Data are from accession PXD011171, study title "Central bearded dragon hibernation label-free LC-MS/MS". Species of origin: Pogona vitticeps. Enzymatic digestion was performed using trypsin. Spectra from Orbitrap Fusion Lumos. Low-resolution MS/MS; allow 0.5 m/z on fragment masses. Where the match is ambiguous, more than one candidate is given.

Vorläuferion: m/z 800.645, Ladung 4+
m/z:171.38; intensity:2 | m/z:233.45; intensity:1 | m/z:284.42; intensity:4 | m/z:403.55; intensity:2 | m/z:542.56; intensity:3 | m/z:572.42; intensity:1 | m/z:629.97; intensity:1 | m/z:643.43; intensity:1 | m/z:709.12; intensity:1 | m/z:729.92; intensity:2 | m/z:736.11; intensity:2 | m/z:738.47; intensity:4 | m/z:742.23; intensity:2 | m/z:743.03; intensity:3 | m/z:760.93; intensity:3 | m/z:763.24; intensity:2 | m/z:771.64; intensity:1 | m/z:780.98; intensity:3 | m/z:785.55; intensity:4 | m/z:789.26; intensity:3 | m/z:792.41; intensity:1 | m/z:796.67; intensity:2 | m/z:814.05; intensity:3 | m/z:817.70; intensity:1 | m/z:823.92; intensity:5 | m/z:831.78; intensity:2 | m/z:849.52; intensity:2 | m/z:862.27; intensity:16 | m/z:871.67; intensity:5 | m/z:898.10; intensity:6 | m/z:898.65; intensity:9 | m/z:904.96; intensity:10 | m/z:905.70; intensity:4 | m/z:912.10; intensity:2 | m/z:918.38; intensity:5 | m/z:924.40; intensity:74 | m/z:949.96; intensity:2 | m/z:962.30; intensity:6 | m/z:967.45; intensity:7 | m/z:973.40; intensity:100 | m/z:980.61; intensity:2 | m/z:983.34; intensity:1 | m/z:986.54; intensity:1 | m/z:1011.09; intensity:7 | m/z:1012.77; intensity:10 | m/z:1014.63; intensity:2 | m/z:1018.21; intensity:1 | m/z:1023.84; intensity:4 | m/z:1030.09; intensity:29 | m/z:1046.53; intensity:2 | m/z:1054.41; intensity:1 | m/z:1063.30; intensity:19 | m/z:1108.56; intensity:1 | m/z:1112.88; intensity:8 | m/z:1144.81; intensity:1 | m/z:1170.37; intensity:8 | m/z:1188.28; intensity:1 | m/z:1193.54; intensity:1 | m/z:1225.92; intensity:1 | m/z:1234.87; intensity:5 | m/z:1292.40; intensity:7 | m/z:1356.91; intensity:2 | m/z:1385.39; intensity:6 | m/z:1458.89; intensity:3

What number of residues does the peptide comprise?
It contains 29 residues.

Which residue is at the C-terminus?
Arginine (R).

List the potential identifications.
#1 IGIFGEDEDVTTKAFTGREFDELSPAAQR, firm, 99%

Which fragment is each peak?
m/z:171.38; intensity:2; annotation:? | m/z:233.45; intensity:1; annotation:? | m/z:284.42; intensity:4; annotation:b3 | m/z:403.55; intensity:2; annotation:? | m/z:542.56; intensity:3; annotation:? | m/z:572.42; intensity:1; annotation:? | m/z:629.97; intensity:1; annotation:? | m/z:643.43; intensity:1; annotation:? | m/z:709.12; intensity:1; annotation:? | m/z:729.92; intensity:2; annotation:? | m/z:736.11; intensity:2; annotation:? | m/z:738.47; intensity:4; annotation:y13++ | m/z:742.23; intensity:2; annotation:? | m/z:743.03; intensity:3; annotation:? | m/z:760.93; intensity:3; annotation:? | m/z:763.24; intensity:2; annotation:? | m/z:771.64; intensity:1; annotation:? | m/z:780.98; intensity:3; annotation:? | m/z:785.55; intensity:4; annotation:? | m/z:789.26; intensity:3; annotation:y14++ | m/z:792.41; intensity:1; annotation:? | m/z:796.67; intensity:2; annotation:? | m/z:814.05; intensity:3; annotation:? | m/z:817.70; intensity:1; annotation:? | m/z:823.92; intensity:5; annotation:? | m/z:831.78; intensity:2; annotation:? | m/z:849.52; intensity:2; annotation:? | m/z:862.27; intensity:16; annotation:? | m/z:871.67; intensity:5; annotation:y8 | m/z:898.10; intensity:6; annotation:y16++ | m/z:898.65; intensity:9; annotation:? | m/z:904.96; intensity:10; annotation:y24+++ | m/z:905.70; intensity:4; annotation:? | m/z:912.10; intensity:2; annotation:? | m/z:918.38; intensity:5; annotation:? | m/z:924.40; intensity:74; annotation:? | m/z:949.96; intensity:2; annotation:? | m/z:962.30; intensity:6; annotation:y17++ | m/z:967.45; intensity:7; annotation:? | m/z:973.40; intensity:100; annotation:? | m/z:980.61; intensity:2; annotation:? | m/z:983.34; intensity:1; annotation:? | m/z:986.54; intensity:1; annotation:? | m/z:1011.09; intensity:7; annotation:? | m/z:1012.77; intensity:10; annotation:y18++ | m/z:1014.63; intensity:2; annotation:? | m/z:1018.21; intensity:1; annotation:? | m/z:1023.84; intensity:4; annotation:? | m/z:1030.09; intensity:29; annotation:? | m/z:1046.53; intensity:2; annotation:? | m/z:1054.41; intensity:1; annotation:? | m/z:1063.30; intensity:19; annotation:y19++ | m/z:1108.56; intensity:1; annotation:? | m/z:1112.88; intensity:8; annotation:y20++ | m/z:1144.81; intensity:1; annotation:? | m/z:1170.37; intensity:8; annotation:y21++ | m/z:1188.28; intensity:1; annotation:? | m/z:1193.54; intensity:1; annotation:? | m/z:1225.92; intensity:1; annotation:? | m/z:1234.87; intensity:5; annotation:y22++ | m/z:1292.40; intensity:7; annotation:y23++ | m/z:1356.91; intensity:2; annotation:y24++ | m/z:1385.39; intensity:6; annotation:y25++ | m/z:1458.89; intensity:3; annotation:?

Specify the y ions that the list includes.
y8, y13, y14, y16, y17, y18, y19, y20, y21, y22, y23, y24 and y25.